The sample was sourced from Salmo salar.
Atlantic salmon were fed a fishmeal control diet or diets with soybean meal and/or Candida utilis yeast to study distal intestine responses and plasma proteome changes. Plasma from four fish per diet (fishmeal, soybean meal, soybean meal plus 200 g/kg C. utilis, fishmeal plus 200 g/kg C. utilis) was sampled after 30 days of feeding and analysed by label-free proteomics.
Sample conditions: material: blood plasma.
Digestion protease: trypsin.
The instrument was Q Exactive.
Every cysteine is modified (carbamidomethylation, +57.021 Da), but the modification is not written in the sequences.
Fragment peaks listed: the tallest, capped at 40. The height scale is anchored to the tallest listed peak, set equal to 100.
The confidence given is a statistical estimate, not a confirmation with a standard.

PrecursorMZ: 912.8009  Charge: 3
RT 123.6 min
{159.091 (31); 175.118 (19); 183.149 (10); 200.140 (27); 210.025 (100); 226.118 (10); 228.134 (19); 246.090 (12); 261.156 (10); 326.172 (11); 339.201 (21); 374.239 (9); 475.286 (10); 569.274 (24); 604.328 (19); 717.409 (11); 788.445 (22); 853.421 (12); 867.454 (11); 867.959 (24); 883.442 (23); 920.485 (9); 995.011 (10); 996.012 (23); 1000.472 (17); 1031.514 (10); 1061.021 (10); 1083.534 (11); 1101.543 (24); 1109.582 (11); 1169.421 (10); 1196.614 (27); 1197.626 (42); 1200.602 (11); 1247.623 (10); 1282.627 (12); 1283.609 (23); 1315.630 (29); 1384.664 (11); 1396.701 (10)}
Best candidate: RFYLSEGFTVDFTNTAVAIETINK - highly likely, 90%
Modifications: none | Chemical formula: C125H190N30O39 | Calculated monoisotopic mass: 2735.3806 Da | Mass error: +0.1 ppm | Backbone bonds with an ion: 10 of 23 | Source protein: Thyroxine-binding globulin (LOC106580072, A0A1S3NL72) | Residues: 179-202 | Neutral mass: 2735.381 Da
Ions assigned:
261.156 y2
374.239 y3
475.286 y4
604.328 y5
717.409 y6
788.445 y7
853.421 b7
1083.534 b9-H2O
1101.543 b9
1200.602 b10
1315.630 b11